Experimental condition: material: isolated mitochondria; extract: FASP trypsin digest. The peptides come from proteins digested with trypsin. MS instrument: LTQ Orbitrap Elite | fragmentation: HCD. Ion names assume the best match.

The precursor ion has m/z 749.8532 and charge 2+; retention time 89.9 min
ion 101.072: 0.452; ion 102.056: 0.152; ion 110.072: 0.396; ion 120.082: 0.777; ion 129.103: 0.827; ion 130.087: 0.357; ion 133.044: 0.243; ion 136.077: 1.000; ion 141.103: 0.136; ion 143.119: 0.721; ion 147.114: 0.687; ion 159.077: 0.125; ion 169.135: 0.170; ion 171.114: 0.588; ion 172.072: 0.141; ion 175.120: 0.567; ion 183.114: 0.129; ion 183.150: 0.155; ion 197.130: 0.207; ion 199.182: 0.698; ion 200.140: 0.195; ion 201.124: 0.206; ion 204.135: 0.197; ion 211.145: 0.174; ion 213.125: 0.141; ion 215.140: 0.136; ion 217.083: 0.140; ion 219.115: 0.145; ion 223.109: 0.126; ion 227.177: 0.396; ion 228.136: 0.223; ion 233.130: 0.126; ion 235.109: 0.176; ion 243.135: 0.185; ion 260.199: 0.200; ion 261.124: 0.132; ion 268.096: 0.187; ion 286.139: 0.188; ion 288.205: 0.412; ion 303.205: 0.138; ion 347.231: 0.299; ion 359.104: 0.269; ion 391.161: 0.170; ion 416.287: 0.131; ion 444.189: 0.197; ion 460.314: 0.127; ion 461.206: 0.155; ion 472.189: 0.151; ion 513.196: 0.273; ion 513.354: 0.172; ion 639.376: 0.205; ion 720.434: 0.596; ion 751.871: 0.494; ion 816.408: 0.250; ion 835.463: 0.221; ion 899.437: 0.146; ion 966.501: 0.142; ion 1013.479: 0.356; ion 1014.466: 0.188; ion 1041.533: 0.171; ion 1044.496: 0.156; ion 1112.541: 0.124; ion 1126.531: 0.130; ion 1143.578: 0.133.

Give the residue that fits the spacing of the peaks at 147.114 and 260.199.
A difference of 113.085 is observed; it matches leucine or isoleucine (L/I), residue mass 113.084.

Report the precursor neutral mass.
With 1.00728 as the proton mass, (m/z − 1.00728) × 2 = 1497.692 Da.

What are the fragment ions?
147.114 y1, 260.199 y2, 347.231 y3, 460.314 y4, 720.434 y6, 835.463 y7, 966.501 y8, 1126.531 y9, 171.114 b2, 286.139 b3, 129.103 y1-18, 130.087 y1-17, 143.119 a2, 133.044 Imm-C(cam), 136.077 Imm-Y

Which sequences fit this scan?
VADSC[Carbamidomethyl]MDPYLSLK
How sure: 0.99
Other possibilities: none

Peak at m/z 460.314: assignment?
m/z 460.314 is assigned as y4, that is, the last 4 residues (LSLK), charge 1+.

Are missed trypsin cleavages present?
Count: 0.

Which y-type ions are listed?
y1, y2, y3, y4, y6, y7, y8 and y9.

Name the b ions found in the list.
b2 and b3.